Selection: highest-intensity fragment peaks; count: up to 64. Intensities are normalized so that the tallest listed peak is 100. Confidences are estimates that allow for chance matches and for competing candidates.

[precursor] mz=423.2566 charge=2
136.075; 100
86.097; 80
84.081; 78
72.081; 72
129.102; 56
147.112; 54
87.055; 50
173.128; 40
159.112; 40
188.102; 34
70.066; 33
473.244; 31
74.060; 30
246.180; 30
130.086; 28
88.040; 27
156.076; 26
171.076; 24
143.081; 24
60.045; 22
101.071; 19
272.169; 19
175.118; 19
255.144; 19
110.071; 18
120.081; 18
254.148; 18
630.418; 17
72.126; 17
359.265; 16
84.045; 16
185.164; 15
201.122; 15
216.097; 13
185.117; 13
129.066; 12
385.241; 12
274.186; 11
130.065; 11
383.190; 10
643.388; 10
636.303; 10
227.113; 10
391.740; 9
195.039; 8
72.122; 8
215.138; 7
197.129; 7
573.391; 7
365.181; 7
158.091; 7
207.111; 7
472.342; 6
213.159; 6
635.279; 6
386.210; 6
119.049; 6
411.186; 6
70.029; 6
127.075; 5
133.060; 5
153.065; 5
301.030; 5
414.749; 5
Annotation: 72.08 = immonium V, 74.06 = immonium T, 84.08 = immonium K-NH3, 86.10 = immonium L/I, 87.06 = a1, 129.10 = y1-H2O, 130.09 = y1-NH3, 147.11 = y1, 188.10 = a2, 216.10 = b2, 246.18 = y2, 359.27 = y3, 385.24 = int(GTLL), 414.75 = parent-NH3++, 472.34 = y4, 573.39 = y5, 630.42 = y6
Peptide matches: {"NTGTLLVK": "very strong"}
Modifications: none | Molecular formula: C37H68N10O12 | Calculated monoisotopic mass: 844.5018 Da | Precursor mass error: -3.7 ppm | Cleavages seen: 6 of 7 | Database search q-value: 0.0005 | From protein: Uncharacterized protein (NITMOv2_1458, A0A0K2GAB3) | Location: 29-36 | Protein's organism: Nitrospira moscoviensis | Neutral mass: 844.499 Da | Stretches of unproven order: N1-T2

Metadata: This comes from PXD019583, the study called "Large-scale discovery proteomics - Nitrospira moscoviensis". The sample derives from Nitrospira moscoviensis. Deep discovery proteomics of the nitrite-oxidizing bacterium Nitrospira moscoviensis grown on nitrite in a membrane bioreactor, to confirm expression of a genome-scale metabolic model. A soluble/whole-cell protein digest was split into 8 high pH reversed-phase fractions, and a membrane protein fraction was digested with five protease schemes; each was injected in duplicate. Sample conditions: run type: fraction series; strain: M-1; genome: NZ_CP011801.1; material: cells; medium: NOB mineral salts medium with nitrite; setting: membrane bioreactor, steady state; extract: soluble protein fraction, high pH reversed-phase fractionated; fraction: high pH fraction 3. The sample was digested using trypsin. The mass spectrometer was Q Exactive.